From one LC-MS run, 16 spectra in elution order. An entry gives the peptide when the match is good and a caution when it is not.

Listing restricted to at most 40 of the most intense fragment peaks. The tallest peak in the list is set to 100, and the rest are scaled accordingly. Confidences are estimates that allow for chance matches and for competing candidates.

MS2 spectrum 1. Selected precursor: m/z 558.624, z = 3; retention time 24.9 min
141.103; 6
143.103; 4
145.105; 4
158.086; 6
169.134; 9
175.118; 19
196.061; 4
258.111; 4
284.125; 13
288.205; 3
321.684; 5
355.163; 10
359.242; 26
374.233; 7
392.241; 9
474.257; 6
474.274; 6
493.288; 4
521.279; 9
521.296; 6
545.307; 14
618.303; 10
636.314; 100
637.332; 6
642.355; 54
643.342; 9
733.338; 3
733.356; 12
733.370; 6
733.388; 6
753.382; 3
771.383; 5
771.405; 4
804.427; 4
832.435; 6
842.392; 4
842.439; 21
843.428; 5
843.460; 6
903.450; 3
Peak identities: y_1+ +R (175.12), y_2+ +L (288.21), y_3+ +A (359.24), y_4+ +D (474.27), y_5+ +A (545.31), y_6+ +P (642.36), y_6++ (321.68), y_7+ +E (771.41), y_8+ +A (842.44), b_1+ +[iTRAQ8plex]-S (392.24), b_2+ +E (521.28), b_3+ +D (636.31), b_4+ +P (733.37), b_5+ +V (832.44), y_7-H2O+ (753.38), b_3-H2O+ (618.30), a_2+ (493.29), int(ADA) (258.11), int(PAD) (284.13), int(PADA) (355.16)
Candidate: [iTRAQ8plex]-SEDPVAEPADALR
Estimated probability: 99%
Chemical formula: C64[13C]7H116N19[15N]O26
Intensity explained: 74%
Observed mass: 1672.850 Da

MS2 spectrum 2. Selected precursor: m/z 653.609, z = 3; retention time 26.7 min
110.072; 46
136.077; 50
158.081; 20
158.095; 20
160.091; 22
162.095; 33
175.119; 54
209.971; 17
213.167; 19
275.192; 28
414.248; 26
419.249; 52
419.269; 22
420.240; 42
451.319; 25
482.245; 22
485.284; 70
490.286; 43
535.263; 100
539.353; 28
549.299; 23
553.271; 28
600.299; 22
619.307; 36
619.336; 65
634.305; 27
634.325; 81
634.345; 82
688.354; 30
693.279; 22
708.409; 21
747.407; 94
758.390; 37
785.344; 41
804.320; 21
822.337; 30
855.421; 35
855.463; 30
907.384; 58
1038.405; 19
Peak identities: y_1+ +R (175.12), y_5+ (693.28), y_6+ +E (822.34), b_1+ +[iTRAQ8plex]-N (419.25), b_5+ (907.38), b_6+ +M (1038.41), y_1-NH3+ (158.10), y_6-H2O+ (804.32)
Candidate: [iTRAQ8plex]-NEEDDMVEMEEER
Estimated probability: 90%
Chemical formula: C70[13C]7H123N20[15N]O34S2
Intensity explained: 18%
Observed mass: 1957.805 Da

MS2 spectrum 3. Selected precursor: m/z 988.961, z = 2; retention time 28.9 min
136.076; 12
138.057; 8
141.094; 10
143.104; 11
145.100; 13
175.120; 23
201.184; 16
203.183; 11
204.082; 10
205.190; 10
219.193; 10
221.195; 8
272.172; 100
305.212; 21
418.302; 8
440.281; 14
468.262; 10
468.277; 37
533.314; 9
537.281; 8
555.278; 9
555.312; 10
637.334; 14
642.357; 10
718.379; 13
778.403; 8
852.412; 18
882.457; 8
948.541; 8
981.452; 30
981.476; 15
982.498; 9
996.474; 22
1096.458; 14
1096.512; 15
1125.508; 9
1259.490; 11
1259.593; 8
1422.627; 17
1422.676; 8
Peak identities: y_1+ +R (175.12), y_5+ (637.33), y_7+ +SQ (852.41), y_8+ +E (981.48), y_9+ +D (1096.51), y_11+ +YY (1422.63), b_1+ +[iTRAQ8plex]-Y (468.28), b_2+ +S (555.31), b_3+ +Y (718.38), b_5+ +YD (996.47), b_6+ +E (1125.51), a_1+ (440.28), immonium Y (136.08), tag ion (305.21)
Candidate: [iTRAQ8plex]-YSYYDESQGEIYR
Estimated probability: 99%
Chemical formula: C82[13C]7H125N20[15N]O30
Intensity explained: 39%
Observed mass: 1975.907 Da

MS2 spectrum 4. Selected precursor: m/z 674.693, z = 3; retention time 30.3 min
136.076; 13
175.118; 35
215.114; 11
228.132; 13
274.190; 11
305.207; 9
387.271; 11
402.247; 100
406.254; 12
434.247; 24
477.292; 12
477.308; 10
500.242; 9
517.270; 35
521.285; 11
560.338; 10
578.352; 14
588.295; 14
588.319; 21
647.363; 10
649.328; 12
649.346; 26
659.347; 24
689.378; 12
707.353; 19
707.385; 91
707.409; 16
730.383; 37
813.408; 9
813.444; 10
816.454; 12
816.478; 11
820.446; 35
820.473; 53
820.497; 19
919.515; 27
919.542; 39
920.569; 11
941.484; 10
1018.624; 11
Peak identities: y_1+ +R (175.12), y_4+ +GIG (402.25), b_1+ +[iTRAQ8plex]-T (406.25), b_2+ +A (477.29), b_3+ +T (578.35), b_4+ +E (707.39), b_5+ +I (820.47), b_6+ +V (919.54), b_7+ +V (1018.62), y_2-NH3+ (215.11), b_3-H2O+ (560.34), b_4-H2O+ (689.38), int(VQ) (228.13)
Candidate: [iTRAQ8plex]-TATEIVVQM[Oxidation]AAANGIGR
Estimated probability: 90%
Chemical formula: C78[13C]7H148N25[15N]O28S
Intensity explained: 48%
Observed mass: 2021.057 Da

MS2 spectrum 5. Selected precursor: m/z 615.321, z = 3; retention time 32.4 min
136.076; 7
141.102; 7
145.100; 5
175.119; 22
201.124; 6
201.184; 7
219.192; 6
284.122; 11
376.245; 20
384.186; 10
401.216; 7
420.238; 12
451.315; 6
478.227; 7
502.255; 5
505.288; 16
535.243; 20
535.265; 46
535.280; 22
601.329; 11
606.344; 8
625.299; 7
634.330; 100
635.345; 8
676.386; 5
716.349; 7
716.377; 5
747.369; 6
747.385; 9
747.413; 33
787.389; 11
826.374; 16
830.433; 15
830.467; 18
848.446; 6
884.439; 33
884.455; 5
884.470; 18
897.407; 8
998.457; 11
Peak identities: y_1+ +R (175.12), y_4+ +SSE (478.23), y_5+ +F (625.30), y_7+ +SN (826.37), y_8+ +A (897.41), y_9+ +T (998.46), b_1+ +[iTRAQ8plex]-D (420.24), b_2+ +D (535.27), b_3+ +V (634.33), b_4+ +I (747.41), a_3+ (606.34), int(VT) (201.12)
Candidate: [iTRAQ8plex]-DDVIVTASNFSSER
Estimated probability: 90%
Chemical formula: C71[13C]7H126N21[15N]O29
Intensity explained: 47%
Observed mass: 1842.941 Da

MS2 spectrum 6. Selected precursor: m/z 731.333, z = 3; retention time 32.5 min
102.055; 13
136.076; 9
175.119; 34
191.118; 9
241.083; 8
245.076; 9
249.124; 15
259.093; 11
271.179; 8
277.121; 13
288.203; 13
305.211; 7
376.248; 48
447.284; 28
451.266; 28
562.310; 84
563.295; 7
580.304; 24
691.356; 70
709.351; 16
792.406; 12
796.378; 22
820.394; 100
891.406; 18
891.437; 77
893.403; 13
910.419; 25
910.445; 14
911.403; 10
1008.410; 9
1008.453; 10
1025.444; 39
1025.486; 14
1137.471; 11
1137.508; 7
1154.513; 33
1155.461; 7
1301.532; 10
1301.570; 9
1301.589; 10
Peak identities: y_1+ +R (175.12), y_2+ +I (288.20), y_3+ +Y (451.27), y_4+ +E (580.30), y_5+ +E (709.35), y_6+ +S (796.38), y_7+ +N (910.42), y_8+ +D (1025.44), y_9+ +E (1154.51), y_10+ +F (1301.57), b_1+ +[iTRAQ8plex]-A (376.25), b_2+ +A (447.28), b_3+ +D (562.31), b_4+ +E (691.36), b_5+ +E (820.39), b_6+ +A (891.44), y_2-NH3+ (271.18), y_7-NH3+ (893.40), y_8-NH3+ (1008.41), y_9-NH3+ (1137.47), a_5+ (792.41), int(EE-H2O) (241.08), int(DE) (245.08), int(EE) (259.09), immonium E (102.06), immonium Y (136.08), tag ion (305.21)
Candidate: [iTRAQ8plex]-AADEEAFEDNSEEYIR
Estimated probability: 99%
Chemical formula: C86[13C]7H138N23[15N]O37
Intensity explained: 84%
Observed mass: 2190.977 Da

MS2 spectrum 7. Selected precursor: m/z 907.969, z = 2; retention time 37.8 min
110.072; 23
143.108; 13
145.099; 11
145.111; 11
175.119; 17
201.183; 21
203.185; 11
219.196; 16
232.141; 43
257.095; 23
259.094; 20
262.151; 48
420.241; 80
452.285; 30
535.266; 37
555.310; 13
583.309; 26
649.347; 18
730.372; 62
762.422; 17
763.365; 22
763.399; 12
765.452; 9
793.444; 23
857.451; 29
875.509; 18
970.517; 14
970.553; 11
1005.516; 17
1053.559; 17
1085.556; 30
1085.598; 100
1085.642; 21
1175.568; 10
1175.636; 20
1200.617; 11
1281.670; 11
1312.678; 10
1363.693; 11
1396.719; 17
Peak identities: y_1+ +R (175.12), y_2+ +G (232.14), y_11+ (1085.60), y_12+ +D (1200.62), y_13+ +Y (1363.69), b_1+ +[iTRAQ8plex]-F (452.29), b_3+ +YD (730.37)
Candidate: [iTRAQ8plex]-FYDPTAGVVTLDGR
Estimated probability: 90%
Chemical formula: C75[13C]7H127N20[15N]O25
Intensity explained: 29%
Observed mass: 1813.923 Da

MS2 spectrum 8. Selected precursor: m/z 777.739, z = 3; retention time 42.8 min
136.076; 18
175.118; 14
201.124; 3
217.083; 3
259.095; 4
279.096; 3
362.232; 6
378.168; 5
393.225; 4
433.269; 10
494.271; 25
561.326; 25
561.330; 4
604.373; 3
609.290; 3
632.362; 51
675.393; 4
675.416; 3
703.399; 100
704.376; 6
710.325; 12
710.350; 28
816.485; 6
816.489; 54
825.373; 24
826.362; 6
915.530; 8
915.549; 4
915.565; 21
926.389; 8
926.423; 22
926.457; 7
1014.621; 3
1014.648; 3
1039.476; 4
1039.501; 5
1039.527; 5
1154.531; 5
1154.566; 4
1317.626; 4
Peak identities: y_1+ +R (175.12), y_3+ +FA (393.23), y_4+ +T (494.27), y_5+ +D (609.29), y_6+ +T (710.35), b_1+ +[iTRAQ8plex]-G (362.23), b_2+ +A (433.27), b_3+ +Q (561.33), b_4+ +A (632.36), b_5+ +A (703.40), b_6+ +I (816.49), b_7+ +V (915.55), b_8+ +V (1014.62), a_4+ (604.37), int(TD) (217.08), int(YD) (279.10), immonium Y (136.08)
Candidate: [iTRAQ8plex]-GAQAAIVVYDITNTDTFAR picked at isotope +1
Estimated probability: 90%
Chemical formula: C96[13C]7H164N27[15N]O33
Intensity explained: 63%
Observed mass: 2330.195 Da (M+1 peak)

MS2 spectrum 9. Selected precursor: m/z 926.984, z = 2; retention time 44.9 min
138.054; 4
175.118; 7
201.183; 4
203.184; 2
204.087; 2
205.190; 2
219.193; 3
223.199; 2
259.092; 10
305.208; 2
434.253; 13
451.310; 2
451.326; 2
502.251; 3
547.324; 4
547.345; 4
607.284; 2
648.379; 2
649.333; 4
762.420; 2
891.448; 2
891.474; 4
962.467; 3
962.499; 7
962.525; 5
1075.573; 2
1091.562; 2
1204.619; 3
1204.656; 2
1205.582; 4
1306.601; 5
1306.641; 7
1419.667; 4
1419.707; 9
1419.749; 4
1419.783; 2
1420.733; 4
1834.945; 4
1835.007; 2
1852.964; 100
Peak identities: y_1+ +R (175.12), y_5+ (649.33), y_7+ +LE (891.45), y_9+ +EA (1091.56), y_10+ +N (1205.58), y_11+ +T (1306.64), y_12+ +L (1419.71), b_1+ +[iTRAQ8plex]-E (434.25), b_2+ +L (547.35), b_3+ +T (648.38), b_4+ +N (762.42), b_5+ +E (891.47), b_6+ +A (962.50), b_7+ +L (1075.57), b_8+ +E (1204.62), precursor+ (1852.96), tag ion (305.21)
Candidate: [iTRAQ8plex]-ELTNEALETLMER
Estimated probability: 99%
Chemical formula: C71[13C]7H133N20[15N]O28S
Intensity explained: 70%
Observed mass: 1851.953 Da

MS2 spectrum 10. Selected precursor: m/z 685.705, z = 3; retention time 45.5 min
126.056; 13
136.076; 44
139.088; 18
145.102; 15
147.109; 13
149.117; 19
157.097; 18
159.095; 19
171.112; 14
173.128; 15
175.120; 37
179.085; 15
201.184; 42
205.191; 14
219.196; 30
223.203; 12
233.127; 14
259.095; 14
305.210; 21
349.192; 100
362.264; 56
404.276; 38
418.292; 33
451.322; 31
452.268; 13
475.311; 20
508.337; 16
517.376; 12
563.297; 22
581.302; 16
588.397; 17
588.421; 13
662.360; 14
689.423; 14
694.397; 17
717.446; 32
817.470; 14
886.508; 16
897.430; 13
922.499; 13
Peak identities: y_1+ +R (175.12), y_5+ (563.30), y_6+ +V (662.36), y_8+ +PY (922.50), b_1+ +[iTRAQ8plex]-I (418.29), b_2+ +G (475.31), b_3+ +I (588.40), b_4+ +E (717.45), immonium Y (136.08), tag ion (305.21)
Candidate: [iTRAQ8plex]-IGIELTDSPYVVASMR
Estimated probability: 99%
Chemical formula: C84[13C]7H151N22[15N]O28S
Intensity explained: 28%
Observed mass: 2054.093 Da

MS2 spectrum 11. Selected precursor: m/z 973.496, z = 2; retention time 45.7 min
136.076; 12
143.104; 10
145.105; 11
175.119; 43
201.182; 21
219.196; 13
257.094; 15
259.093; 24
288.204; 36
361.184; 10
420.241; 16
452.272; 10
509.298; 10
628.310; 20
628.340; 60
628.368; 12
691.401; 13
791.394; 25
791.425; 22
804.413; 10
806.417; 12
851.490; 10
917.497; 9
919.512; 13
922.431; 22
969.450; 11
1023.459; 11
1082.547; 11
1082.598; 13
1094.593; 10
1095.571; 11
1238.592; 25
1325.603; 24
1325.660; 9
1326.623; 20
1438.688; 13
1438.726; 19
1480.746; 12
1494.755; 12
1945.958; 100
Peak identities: y_1+ +R (175.12), y_2+ +I (288.20), b_2+ +[iTRAQ8plex]-FG (509.30), b_8+ (1238.59), immonium Y (136.08)
Candidate: [iTRAQ8plex]-FGDM[Oxidation]RSHSIGYSIR
Estimated probability: 75%
Observed mass: 1944.977 Da

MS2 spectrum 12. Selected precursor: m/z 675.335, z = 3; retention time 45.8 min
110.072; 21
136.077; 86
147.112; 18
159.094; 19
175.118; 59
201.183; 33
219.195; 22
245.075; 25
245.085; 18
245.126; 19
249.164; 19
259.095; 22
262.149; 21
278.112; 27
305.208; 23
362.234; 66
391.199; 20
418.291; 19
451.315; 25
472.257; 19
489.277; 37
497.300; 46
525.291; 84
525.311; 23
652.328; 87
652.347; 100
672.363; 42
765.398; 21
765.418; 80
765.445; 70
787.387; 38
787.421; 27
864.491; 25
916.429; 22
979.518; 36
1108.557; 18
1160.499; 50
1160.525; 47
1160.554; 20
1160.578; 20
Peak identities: y_1+ +R (175.12), y_2+ +S (262.15), y_4+ +NL (489.28), y_5+ +Y (652.35), y_6+ +L (765.42), y_7+ +V (864.49), y_8+ +D (979.52), y_9+ +E (1108.56), b_1+ +[iTRAQ8plex]-G (362.23), b_2+ +Y (525.29), b_3+ +F (672.36), b_4+ +D (787.39), b_5+ +E (916.43), b_7+ +ED (1160.50), y_2-NH3+ (245.13), y_4-NH3+ (472.26), a_2+ (497.30), int(DE) (245.08), int(YN) (278.11), immonium Y (136.08)
Candidate: [iTRAQ8plex]-GYFDEEDVLYNLSR
Estimated probability: 99%
Chemical formula: C84[13C]7H134N21[15N]O30
Intensity explained: 61%
Observed mass: 2022.983 Da

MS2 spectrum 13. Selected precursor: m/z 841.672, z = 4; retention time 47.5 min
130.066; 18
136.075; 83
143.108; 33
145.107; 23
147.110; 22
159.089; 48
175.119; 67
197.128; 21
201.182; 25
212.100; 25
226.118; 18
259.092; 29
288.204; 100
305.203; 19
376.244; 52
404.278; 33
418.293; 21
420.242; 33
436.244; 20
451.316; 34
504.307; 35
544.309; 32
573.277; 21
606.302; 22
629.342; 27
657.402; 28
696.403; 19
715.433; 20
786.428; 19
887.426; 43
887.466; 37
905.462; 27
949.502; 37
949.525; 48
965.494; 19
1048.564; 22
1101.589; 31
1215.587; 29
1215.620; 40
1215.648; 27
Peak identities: y_1+ +R (175.12), y_2+ +L (288.20), y_6+ (657.40), b_1+ +[iTRAQ8plex]-A (376.24), b_2+ +Q (504.31), b_7+ (887.47), b_9+ +LT (1101.59), b_3-NH3+ (544.31), immonium Y (136.08)
Candidate: [iTRAQ8plex]-AQGPDGGLTASTYSYLGGFDGSSNVLAGQLR
Estimated probability: 60%
Observed mass: 3362.659 Da

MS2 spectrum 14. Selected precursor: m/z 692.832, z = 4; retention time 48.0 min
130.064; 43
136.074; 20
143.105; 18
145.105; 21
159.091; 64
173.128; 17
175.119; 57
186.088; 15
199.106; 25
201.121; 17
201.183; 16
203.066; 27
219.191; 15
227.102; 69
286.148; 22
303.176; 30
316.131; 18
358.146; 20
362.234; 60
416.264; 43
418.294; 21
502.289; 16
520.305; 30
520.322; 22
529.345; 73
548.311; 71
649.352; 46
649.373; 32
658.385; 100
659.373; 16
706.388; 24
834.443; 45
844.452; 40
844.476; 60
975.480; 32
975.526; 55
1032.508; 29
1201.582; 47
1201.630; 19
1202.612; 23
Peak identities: y_1+ +R (175.12), y_2+ +Q (303.18), y_3+ +L (416.26), y_4+ +L (529.35), y_5+ +E (658.39), y_6+ +W (844.48), y_7+ +M (975.53), y_9+ +PE (1201.58), b_1+ +[iTRAQ8plex]-G (362.23), b_2+ +W (548.31), b_3+ +T (649.35), b_4+ +G (706.39), b_5+ +Q (834.44), y_2-NH3+ (286.15), b_7-H2O+ (1032.51), a_2+ (520.32), int(SL-CO) (173.13), int(GQ) (186.09), int(PE-CO) (199.11), int(SL) (201.12), int(SD) (203.07), int(PE) (227.10), int(WE) (316.13), immonium W (159.09)
Candidate: [iTRAQ8plex]-GWTGQESLSDSDPEMWELLQR
Estimated probability: 99%
Chemical formula: C113[13C]7H182N31[15N]O41S
Intensity explained: 73%
Observed mass: 2767.299 Da

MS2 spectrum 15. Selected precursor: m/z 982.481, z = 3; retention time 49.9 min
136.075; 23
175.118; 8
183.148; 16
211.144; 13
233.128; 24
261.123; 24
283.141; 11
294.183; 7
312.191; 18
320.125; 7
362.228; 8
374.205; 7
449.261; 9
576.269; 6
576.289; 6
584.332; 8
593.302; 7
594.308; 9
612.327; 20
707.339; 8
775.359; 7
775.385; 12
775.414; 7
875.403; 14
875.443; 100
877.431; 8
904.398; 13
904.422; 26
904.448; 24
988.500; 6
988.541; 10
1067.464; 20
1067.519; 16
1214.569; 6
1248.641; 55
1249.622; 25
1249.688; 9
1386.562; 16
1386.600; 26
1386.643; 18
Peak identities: y_1+ +R (175.12), y_5+ (593.30), y_6+ +N (707.34), y_8+ +PA (875.44), y_9+ +L (988.54), y_10++ +Y (576.29), y_11+ +P (1248.64), b_1+ +[iTRAQ8plex]-G (362.23), b_2+ +S (449.26), b_3+ +Y (612.33), b_4+ +Y (775.39), b_5+ +E (904.45), b_6+ +Y (1067.52), b_7+ +F (1214.57), b_9+ +GD (1386.60), y_5-NH3+ (576.27), b_3-H2O+ (594.31), a_3+ (584.33), int(PL-CO) (183.15), int(PL) (211.14), int(PY-CO) (233.13), int(PY) (261.12), int(PAN) (283.14), int(PLT-H2O) (294.18), int(PLT) (312.19), int(FGD) (320.13), int(PYL) (374.21), immonium Y (136.08)
Candidate: [iTRAQ8plex]-GSYYEYFGDPLTPYLPANPSSFR
Estimated probability: 99%
Chemical formula: C132[13C]7H193N30[15N]O40
Intensity explained: 74%
Observed mass: 2944.421 Da

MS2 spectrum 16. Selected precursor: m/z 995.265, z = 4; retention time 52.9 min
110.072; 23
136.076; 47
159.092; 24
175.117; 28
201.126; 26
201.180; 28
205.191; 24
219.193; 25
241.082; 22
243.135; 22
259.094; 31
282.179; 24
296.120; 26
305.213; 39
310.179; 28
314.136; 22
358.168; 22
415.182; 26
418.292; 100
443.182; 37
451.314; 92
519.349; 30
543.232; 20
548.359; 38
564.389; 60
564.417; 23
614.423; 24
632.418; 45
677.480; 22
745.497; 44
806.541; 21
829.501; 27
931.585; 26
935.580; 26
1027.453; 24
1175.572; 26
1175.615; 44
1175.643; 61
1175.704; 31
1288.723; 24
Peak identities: y_1+ +K[iTRAQ8plex] (451.31), y_3+ +IL (677.48), y_4+ +E (806.54), y_5+ +E (935.58), b_1+ +[iTRAQ8plex]-L (418.29), b_2+ +T (519.35), b_3+ +I (632.42), b_6+ +IGE (931.59), b_8+ +ED (1175.64), b_9+ +L (1288.72), b_3-H2O+ (614.42), int(IEDG) (415.18), immonium W (159.09), tag ion (305.21)
Candidate: [iTRAQ8plex]-LTIIGEEDLPSEEVDQELIEDGQWEEILK[iTRAQ8plex]
Estimated probability: 90%
Chemical formula: C162[13C]14H281N39[15N]2O62
Intensity explained: 42%
Observed mass: 3977.031 Da

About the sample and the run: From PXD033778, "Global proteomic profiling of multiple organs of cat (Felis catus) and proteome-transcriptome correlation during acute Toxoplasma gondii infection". In terms of species, the sample is from Felis catus. Sample details: time: 7 days post-infection. The enzyme used for digestion was trypsin. Tandem mass spectra were obtained on TripleTOF 5600.